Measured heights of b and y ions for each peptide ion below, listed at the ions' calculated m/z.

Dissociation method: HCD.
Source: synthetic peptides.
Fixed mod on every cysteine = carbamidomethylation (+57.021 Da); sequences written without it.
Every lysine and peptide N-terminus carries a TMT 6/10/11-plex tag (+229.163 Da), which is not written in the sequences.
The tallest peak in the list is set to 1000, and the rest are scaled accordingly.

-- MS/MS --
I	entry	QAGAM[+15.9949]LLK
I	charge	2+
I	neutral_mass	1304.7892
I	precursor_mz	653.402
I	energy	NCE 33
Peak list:
358.229 (1000) "b1"
376.276 (870) "y1"
429.266 (450) "b2"
486.287 (230) "b3"
489.360 (350) "y2"
557.324 (370) "b4"
602.444 (250) "y3"
704.360 (110) "b5"
749.479 (60) "y4"
817.444 (120) "b6"
877.538 (150) "y6"
930.528 (130) "b7"
948.575 (190) "y7"

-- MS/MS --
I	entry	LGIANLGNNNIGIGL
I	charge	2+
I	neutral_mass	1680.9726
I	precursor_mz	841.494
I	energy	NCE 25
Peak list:
132.102 (40) "y1"
189.123 (640) "y2"
302.207 (240) "y3"
343.254 (120) "b1"
359.229 (440) "y4"
472.313 (240) "y5"
513.360 (320) "b3"
584.397 (440) "b4"
586.356 (80) "y6"
698.440 (560) "b5"
811.524 (920) "b6"
868.545 (280) "b7"
871.463 (40) "y9"
982.588 (320) "b8"
1096.631 (320) "b9"
1210.674 (720) "b10"
1323.758 (1000) "b11"
1380.780 (600) "b12"

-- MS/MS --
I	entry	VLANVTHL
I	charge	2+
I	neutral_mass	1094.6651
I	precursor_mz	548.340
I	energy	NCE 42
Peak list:
132.102 (20) "y1"
269.161 (410) "y2"
329.239 (320) "b1"
370.208 (50) "y3"
442.323 (330) "b2"
513.360 (390) "b3"
627.403 (1000) "b4"
726.471 (290) "b5"
827.519 (130) "b6"

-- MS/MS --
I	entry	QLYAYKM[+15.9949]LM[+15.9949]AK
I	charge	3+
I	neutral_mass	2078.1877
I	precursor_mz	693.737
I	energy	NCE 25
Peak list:
358.229 (660) "b1"
376.276 (240) "y1"
447.313 (390) "y2"
471.313 (480) "b2"
594.348 (260) "y3"
613.371 (690) "b6^2"
634.376 (370) "b3"
686.889 (480) "b7^2"
687.898 (350) "y7^2"
705.413 (190) "b4"
707.432 (200) "y4"
723.417 (450) "y8^2"
743.431 (490) "b8^2"
804.948 (550) "y9^2"
816.948 (240) "b9^2"
852.467 (180) "b10^2"
861.490 (1000) "y10^2"
868.477 (260) "b5"

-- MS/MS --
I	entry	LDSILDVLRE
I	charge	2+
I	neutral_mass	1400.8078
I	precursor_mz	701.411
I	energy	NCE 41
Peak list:
148.060 (20) "y1"
304.162 (100) "y2"
343.254 (180) "b1"
417.246 (70) "y3"
458.281 (470) "b2"
516.314 (920) "y4"
545.313 (330) "b3"
627.885 (70) "b9^2"
658.397 (440) "b4"
744.425 (60) "y6"
771.481 (140) "b5"
857.509 (40) "y7"
886.508 (1000) "b6"
944.541 (360) "y8"
985.577 (150) "b7"
1059.568 (130) "y9"
1098.661 (40) "b8"

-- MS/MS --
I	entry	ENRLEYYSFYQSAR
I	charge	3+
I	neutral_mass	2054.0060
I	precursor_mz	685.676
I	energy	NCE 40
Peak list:
175.119 (1000) "y1"
246.156 (130) "y2"
315.182 (300) "b3^2"
333.188 (160) "y3"
359.213 (250) "b1"
371.724 (30) "b4^2"
436.245 (440) "b5^2"
461.247 (220) "y4"
473.256 (140) "b2"
517.777 (210) "b6^2"
599.309 (170) "b7^2"
624.310 (380) "y5"
642.825 (600) "b8^2"
716.359 (320) "b9^2"
771.378 (260) "y6"
797.891 (110) "b10^2"
848.908 (110) "y13^2"
858.410 (590) "y7"
861.920 (50) "b11^2"
871.484 (90) "b5"
905.436 (40) "b12^2"
940.954 (70) "b13^2"
1021.474 (350) "y8"
1034.547 (40) "b6"
1184.537 (290) "y9"
1284.642 (110) "b8"
1313.580 (160) "y10"
1426.664 (100) "y11"
1431.711 (60) "b9"

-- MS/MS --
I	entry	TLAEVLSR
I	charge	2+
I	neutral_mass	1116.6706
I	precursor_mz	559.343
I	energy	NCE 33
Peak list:
175.119 (580) "y1"
262.151 (90) "y2"
331.218 (320) "b1"
375.235 (30) "y3"
444.302 (160) "b2"
474.303 (460) "y4"
515.339 (170) "b3"
603.346 (100) "y5"
644.382 (1000) "b4"
674.383 (210) "y6"
743.450 (920) "b5"
787.467 (350) "y7"
856.534 (530) "b6"
943.566 (310) "b7"

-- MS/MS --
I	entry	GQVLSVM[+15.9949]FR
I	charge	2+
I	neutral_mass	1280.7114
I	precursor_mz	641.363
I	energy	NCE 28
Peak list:
175.119 (1000) "y1"
287.192 (416) "b1"
322.187 (281) "y2"
415.250 (540) "b2"
514.319 (697) "b3"
627.403 (854) "b4"
655.323 (326) "y5"
714.435 (629) "b5"
768.407 (360) "y6"
813.503 (787) "b6"
867.476 (315) "y7"
960.539 (641) "b7"
995.534 (191) "y8"
1107.607 (214) "b8"

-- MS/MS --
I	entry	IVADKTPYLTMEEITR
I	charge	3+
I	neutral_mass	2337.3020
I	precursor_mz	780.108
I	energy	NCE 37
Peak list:
175.119 (130) "y1"
276.167 (10) "y2"
343.254 (150) "b1"
389.251 (40) "y3"
442.323 (60) "b2"
493.326 (60) "b5^2"
513.360 (40) "b3"
518.293 (50) "y4"
543.850 (100) "b6^2"
628.387 (140) "b4"
673.908 (70) "b8^2"
730.450 (60) "b9^2"
778.376 (20) "y6"
780.974 (1000) "b10^2"
846.494 (20) "b11^2"
855.969 (110) "y12^2"
879.424 (50) "y7"
911.015 (40) "b12^2"
913.482 (20) "y13^2"
975.537 (60) "b13^2"
992.508 (40) "y8"
998.535 (70) "y15^2"
1155.571 (20) "y9"
1252.624 (110) "y10"
1353.672 (20) "y11"

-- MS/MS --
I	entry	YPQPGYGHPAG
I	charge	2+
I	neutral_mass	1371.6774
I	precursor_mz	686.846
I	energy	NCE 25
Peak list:
244.129 (870) "y3"
381.188 (50) "y4"
393.234 (270) "b1"
438.210 (60) "y5"
565.285 (1000) "b8^2"
601.273 (20) "y6"
613.811 (100) "b9^2"
618.345 (220) "b3"
649.330 (320) "b10^2"
658.294 (10) "y7"
755.347 (90) "y8"
772.419 (50) "b5"
935.482 (70) "b6"
980.458 (90) "y10"
992.504 (170) "b7"
1129.563 (250) "b8"

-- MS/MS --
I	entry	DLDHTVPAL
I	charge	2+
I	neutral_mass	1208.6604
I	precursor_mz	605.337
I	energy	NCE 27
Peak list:
203.139 (20) "y2"
300.192 (1000) "y3"
355.687 (30) "b4^2"
399.260 (40) "y4"
406.211 (190) "b5^2"
433.243 (10) "y8^2"
455.745 (180) "b6^2"
504.272 (30) "b7^2"
539.790 (90) "b8^2"
573.308 (40) "b3"
710.367 (20) "b4"
811.415 (70) "b5"
910.483 (350) "b6"

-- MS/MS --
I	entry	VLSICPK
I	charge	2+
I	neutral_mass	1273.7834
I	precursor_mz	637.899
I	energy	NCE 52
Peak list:
329.239 (1000) "b1"
376.276 (400) "y1"
442.323 (510) "b2"
473.328 (440) "y2"
529.355 (470) "b3"
633.359 (70) "y3"
642.439 (40) "b4"
746.443 (10) "y4"

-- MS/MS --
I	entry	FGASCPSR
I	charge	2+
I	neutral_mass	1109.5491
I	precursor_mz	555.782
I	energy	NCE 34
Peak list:
175.119 (1000) "y1"
262.151 (32) "y2"
359.204 (280) "y3"
377.239 (516) "b1"
434.260 (161) "b2"
505.297 (323) "b3"
519.234 (86) "y4"
592.329 (441) "b4"
606.266 (140) "y5"
677.304 (108) "y6"
734.325 (753) "y7"
752.360 (979) "b5"
936.445 (280) "b7"